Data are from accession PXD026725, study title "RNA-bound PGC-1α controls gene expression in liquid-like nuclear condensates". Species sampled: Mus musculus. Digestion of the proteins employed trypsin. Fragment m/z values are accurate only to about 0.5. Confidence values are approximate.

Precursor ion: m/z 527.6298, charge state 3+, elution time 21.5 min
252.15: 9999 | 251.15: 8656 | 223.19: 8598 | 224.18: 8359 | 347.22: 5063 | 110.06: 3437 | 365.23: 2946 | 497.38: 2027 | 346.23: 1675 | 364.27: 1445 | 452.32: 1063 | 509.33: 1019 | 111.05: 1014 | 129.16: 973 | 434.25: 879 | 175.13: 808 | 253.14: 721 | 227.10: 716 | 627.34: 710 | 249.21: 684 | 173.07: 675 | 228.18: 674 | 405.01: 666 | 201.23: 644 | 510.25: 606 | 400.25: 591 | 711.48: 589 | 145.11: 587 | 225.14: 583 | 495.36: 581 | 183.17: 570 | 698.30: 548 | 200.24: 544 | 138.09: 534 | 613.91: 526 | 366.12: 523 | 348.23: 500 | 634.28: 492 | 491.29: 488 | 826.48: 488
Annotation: y1 +R 175.13, y4 +PPK 497.38, y4++ 249.21, y6 +TL 711.48, b2 +TA 173.07, b5-NH3 452.32, a2 145.11
Call: TAAPKENSATLPPKR (probable)
Mods: none
Molecular formula: C68H117N21O22
Monoisotopic mass: 1579.8682 Da
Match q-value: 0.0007
Organism: Mus musculus
Residues whose order the peaks leave open: T1-A2, A3-A9, T10-L11, P12-K14